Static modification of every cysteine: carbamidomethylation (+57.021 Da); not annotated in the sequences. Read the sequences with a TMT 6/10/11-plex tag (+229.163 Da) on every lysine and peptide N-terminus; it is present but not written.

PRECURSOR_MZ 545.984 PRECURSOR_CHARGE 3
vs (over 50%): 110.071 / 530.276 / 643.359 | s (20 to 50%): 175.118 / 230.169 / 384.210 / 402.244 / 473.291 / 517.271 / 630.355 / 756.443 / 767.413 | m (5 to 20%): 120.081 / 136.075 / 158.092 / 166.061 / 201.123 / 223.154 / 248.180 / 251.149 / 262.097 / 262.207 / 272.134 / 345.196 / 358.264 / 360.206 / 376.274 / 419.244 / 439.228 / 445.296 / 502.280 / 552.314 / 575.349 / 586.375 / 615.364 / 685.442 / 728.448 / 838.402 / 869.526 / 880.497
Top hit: DGQLLIHLDLNR
Conf.: 0.99
Cleavages seen: 9 of 11
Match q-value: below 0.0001
Protein: Putative helicase MOV-10 (Mov10, P23249)
Location: 136-147
Neutral mass: 1634.930 Da
Assignments: H immonium at 110.07, b3 at 530.28, b4 at 643.36, b5 at 756.44, y3 at 402.24, y1 at 175.12, y5 at 630.36, tag ion at 230.17, y6 at 767.41, y6(2+) at 384.21, y4 at 517.27, int. IH at 251.15, int. IH-28 at 223.15, a4 at 615.36, b6 at 869.53, y7 at 880.50, a3 at 502.28, y1-17 at 158.09, y2-17 at 272.13, a5 at 728.45, b1 at 345.20

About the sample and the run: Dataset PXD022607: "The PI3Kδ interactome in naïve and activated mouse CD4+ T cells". This sample is of Mus musculus origin. Experimental condition: material: CD4+ T cell blasts; extract: streptavidin affinity purification; mixed: p110δ-AviTag vs control pull-down, unstimulated vs TCR-stimulated. Protease: trypsin. The fragmentation method was HCD, and the measurements were made on Q Exactive Plus.